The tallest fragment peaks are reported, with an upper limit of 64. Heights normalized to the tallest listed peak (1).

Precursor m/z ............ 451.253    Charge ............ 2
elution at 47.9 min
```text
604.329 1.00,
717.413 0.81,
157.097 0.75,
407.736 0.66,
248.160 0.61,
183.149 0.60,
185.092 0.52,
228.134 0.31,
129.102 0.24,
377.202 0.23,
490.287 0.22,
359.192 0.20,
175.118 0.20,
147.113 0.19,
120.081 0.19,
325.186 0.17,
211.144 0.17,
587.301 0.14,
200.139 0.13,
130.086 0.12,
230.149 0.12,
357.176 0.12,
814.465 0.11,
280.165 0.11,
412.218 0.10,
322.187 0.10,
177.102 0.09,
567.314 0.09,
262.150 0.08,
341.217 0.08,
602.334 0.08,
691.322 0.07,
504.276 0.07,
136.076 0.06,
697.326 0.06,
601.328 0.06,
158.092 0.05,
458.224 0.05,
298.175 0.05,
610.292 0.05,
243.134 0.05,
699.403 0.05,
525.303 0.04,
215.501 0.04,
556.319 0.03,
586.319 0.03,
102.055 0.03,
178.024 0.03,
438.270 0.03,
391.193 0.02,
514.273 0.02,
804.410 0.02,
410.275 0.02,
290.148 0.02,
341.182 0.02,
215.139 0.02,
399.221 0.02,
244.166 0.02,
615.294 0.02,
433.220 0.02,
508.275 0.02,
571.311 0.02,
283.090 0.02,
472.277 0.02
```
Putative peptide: SPINIETK (prob. 0.99)
Mods: none
Formula: C39H68N10O14
Theoretical neutral mass: 900.4916 Da
Cleavages seen: 7 of 7
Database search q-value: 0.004
Precursor neutral mass: 900.491 Da
Peptide ends: one end was not made by the enzyme
Residues the ladder does not order: none
Interpreted peaks:
604.329 y5
717.413 y6
157.097 a2
407.736 y7 2+
248.160 y2
183.149 int PI-CO
185.092 b2
228.134 int IN
129.102 y1-H2O
377.202 y3
490.287 y4
359.192 y3-H2O
147.113 y1
325.186 int PIN
211.144 int PI
587.301 y5-NH3
200.139 int IN-CO
130.086 y1-NH3
230.149 y2-H2O
357.176 int NIE
814.465 y7
280.165 b3-H2O
412.218 b4
567.314 int PINIE
341.217 int INI
458.224 int NIET
298.175 b3
243.134 int IE
699.403 y6-H2O
525.303 b5
586.319 y5-H2O
102.055 imm(E)
438.270 int PINI
215.139 int IE-CO
399.221 y7-NH3 2+
508.275 b5-NH3
472.277 y4-H2O

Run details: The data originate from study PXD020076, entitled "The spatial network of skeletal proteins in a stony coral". Sampled organism(s): Stylophora pistillata. Proteins were subjected to digestion with trypsin. MS used: Q Exactive HF.